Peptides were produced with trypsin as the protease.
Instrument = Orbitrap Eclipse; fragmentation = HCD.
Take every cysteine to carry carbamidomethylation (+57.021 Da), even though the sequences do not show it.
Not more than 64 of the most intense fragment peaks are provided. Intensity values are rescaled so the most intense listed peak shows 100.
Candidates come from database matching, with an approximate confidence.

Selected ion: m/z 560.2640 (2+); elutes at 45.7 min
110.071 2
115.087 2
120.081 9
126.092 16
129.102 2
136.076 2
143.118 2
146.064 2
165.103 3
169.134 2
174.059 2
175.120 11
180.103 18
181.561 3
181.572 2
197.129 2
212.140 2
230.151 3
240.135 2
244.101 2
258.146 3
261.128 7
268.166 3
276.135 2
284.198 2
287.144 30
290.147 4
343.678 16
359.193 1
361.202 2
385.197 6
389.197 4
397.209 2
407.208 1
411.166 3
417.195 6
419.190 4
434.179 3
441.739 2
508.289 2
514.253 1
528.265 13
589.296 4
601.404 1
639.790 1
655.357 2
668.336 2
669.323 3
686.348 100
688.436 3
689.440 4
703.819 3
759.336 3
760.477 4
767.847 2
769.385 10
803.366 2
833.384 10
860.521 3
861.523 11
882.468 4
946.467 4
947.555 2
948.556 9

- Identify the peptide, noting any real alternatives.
  [+42.0106]-MLM[+15.9949]PK[+42.0106]EDR, 0.99

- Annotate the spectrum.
  126.092 immonium K(ac)-NH3 | 143.118 immonium K(ac) | 146.064 a1 | 174.059 b1 | 175.120 y1 | 261.128 int LM[+15.9949] | 268.166 int PK[+42.0106] | 287.144 b2 | 290.147 y2 | 343.678 y5^2 | 385.197 y6-CH4SO^2 | 397.209 int PK[+42.0106]E | 417.195 y6^2 | 419.190 y3 | 434.179 b3 | 528.265 parent-CH4SO^2 | 589.296 y4 | 668.336 y5-H2O | 669.323 y5-NH3 | 686.348 y5 | 769.385 y6-CH4SO | 833.384 y6 | 882.468 y7-CH4SO | 946.467 y7

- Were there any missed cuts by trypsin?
  None.

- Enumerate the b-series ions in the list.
  b1, b2 and b3.